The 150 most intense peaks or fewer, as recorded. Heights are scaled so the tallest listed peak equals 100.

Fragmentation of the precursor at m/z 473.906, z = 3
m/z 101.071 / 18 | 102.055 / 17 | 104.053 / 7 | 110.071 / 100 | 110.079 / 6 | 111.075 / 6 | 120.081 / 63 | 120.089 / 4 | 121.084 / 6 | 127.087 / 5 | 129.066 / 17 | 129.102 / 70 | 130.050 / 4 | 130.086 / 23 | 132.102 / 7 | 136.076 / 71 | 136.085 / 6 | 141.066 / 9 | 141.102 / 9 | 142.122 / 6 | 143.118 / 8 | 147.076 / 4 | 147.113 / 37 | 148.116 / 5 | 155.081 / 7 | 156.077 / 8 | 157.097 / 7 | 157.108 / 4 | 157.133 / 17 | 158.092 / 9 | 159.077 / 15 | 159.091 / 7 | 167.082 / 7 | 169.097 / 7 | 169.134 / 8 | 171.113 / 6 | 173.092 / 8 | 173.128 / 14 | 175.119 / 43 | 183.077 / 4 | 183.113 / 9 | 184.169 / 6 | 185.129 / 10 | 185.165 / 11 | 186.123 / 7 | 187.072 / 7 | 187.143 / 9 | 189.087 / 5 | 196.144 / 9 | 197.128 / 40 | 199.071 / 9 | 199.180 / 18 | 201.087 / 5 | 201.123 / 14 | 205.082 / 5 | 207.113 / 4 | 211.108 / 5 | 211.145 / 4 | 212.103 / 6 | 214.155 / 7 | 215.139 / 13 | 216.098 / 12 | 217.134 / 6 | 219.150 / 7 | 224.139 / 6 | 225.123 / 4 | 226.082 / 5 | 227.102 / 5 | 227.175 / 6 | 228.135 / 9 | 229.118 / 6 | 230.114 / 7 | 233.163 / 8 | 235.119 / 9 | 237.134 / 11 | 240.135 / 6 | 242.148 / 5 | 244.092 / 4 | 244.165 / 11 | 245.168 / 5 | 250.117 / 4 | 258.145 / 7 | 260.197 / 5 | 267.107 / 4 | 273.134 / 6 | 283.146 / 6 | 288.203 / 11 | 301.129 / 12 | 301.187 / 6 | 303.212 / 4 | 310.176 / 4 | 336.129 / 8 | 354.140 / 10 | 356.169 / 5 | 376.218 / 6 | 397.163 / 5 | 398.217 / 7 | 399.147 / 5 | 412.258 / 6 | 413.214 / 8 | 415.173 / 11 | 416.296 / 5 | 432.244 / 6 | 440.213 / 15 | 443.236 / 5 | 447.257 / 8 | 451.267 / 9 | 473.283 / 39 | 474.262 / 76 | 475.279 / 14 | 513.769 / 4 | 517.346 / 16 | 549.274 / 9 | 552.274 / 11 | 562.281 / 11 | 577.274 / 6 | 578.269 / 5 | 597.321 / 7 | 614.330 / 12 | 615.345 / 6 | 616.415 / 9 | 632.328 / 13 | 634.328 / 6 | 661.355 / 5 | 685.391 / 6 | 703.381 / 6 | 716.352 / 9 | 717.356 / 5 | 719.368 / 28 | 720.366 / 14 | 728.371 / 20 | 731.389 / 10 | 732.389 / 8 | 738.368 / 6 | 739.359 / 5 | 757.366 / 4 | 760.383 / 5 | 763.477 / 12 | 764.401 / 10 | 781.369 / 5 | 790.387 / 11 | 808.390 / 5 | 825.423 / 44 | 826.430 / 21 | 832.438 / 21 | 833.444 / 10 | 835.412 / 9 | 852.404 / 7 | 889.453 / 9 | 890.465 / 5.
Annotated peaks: no assignments
Candidate: no confident match
Observed mass: 1418.696 Da

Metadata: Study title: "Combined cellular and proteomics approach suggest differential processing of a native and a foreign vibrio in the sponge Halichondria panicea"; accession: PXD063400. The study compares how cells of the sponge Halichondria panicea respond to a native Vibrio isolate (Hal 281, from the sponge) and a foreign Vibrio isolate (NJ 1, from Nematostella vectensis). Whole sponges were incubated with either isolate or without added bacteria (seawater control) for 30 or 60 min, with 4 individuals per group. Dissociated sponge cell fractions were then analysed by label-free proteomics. Recorded for this sample: organism: Halichondria panicea; material: dissociated sponge cells. Proteins were subjected to digestion with trypsin. Instrument: Q Exactive Plus; fragmentation: HCD.